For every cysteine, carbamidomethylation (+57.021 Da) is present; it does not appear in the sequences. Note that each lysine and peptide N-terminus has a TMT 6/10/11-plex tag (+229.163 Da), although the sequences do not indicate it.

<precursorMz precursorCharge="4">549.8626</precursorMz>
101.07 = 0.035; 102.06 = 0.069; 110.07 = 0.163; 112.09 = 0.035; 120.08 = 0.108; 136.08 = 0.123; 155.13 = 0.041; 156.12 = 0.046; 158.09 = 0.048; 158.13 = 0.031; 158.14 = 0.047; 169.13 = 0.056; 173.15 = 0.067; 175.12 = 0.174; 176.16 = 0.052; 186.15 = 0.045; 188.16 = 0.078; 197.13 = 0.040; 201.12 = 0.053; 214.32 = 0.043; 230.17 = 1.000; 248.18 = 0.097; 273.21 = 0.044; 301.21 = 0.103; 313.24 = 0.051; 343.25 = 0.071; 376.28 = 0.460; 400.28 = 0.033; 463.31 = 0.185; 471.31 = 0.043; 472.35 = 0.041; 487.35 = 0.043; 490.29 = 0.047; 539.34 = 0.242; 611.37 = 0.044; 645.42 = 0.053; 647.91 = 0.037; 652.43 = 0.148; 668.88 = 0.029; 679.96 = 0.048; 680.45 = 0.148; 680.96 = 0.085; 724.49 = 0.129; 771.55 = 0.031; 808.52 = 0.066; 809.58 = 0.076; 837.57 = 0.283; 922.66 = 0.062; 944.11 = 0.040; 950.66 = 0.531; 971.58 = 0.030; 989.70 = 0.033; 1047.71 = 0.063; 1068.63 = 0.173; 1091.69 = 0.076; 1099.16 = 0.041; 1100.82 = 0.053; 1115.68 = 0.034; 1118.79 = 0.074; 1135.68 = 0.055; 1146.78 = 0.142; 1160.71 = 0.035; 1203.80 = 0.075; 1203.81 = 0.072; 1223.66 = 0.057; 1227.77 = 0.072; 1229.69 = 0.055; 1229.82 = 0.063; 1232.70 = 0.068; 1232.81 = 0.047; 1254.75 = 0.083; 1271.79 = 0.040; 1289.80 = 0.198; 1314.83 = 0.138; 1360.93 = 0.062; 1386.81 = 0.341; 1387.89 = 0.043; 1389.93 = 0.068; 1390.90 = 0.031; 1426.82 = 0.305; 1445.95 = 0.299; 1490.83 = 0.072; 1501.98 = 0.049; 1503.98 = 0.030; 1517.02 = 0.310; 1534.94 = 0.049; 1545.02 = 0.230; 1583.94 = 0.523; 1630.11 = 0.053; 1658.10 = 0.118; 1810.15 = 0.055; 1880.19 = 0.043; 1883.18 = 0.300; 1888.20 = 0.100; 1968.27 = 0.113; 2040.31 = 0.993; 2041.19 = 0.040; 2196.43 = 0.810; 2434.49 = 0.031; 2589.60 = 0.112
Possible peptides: {"ALKKPYGVLYK": "high"}
Mods: only the fixed ones | Chemical formula: C95[13C]16H182N18[15N]4O22 | Intensity explained: 34% | Measured neutral mass: 2195.421 Da
Peak assignments:
  376.28 y1+
  539.34 y2+
  652.43 y3+
  808.52 y5+
  971.58 y6+
  1068.63 y7+
  301.21 b1+
  771.55 b3+
  1445.95 b7+
  1545.02 b8+
  1658.10 b9+
  273.21 a1+
  1517.02 a8+
  1630.11 a9+
  2196.43 prec+
  136.08 imm Y
  230.17 tag ion

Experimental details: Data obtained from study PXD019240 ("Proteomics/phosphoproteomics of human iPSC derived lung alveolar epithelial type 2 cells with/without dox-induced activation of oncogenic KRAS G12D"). The sample originates from Homo sapiens. Conditions of this sample: strain: iPSC line with NKX2-1 GFP and SFTPC tdTomato reporters; material: iPSC-derived alveolar epithelial type 2 cells; genotype: doxycycline-inducible KRAS G12D in AAVS1; extract: whole proteome; tmt mix: doxycycline vs vehicle. The protein sample was treated with trypsin for digestion. Mass spectrometer: Q Exactive HF-X. Fragment peaks have been charge-reduced to 1+ wherever their charge could be determined.